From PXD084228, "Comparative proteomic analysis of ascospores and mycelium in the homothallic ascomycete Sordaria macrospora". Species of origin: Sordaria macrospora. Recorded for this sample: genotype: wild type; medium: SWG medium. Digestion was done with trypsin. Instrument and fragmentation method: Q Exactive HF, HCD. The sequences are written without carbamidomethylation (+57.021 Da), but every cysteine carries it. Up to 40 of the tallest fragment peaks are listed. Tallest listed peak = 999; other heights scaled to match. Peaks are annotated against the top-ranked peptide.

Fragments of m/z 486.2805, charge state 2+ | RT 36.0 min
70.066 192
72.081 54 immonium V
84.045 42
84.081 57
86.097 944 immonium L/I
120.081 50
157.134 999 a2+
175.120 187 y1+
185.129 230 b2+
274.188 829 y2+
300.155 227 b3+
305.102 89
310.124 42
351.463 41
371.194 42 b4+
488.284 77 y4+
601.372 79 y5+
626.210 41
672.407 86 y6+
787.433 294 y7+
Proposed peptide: AIDALVDVR
Match confidence: 0.99
PTMs: none
Molecular formula: C42H74N12O14
Calculated mass: 970.5447 Da
Error: +1.7 ppm
Explained intensity: 88%
Cleavages seen: 6 of 8
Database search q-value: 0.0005